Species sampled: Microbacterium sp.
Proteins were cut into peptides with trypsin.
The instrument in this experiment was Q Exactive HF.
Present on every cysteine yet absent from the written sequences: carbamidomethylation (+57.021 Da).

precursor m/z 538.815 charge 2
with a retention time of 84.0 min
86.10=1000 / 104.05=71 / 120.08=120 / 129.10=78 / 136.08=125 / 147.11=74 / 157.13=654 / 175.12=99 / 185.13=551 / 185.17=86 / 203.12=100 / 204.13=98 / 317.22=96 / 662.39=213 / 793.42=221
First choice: ALVMTLMLGK (very strong)
Formula: C48H89N11O12S2 | Explained intensity: 85% | Bond coverage: 6 of 9 | Observed mass: 1075.615 Da
Matched peaks:
- imm L/I, 86.10
- imm M, 104.05
- y1-H2O, 129.10
- y1, 147.11
- a2, 157.13
- b2, 185.13
- y2, 204.13
- y3, 317.22
- y6, 662.39
- y7, 793.42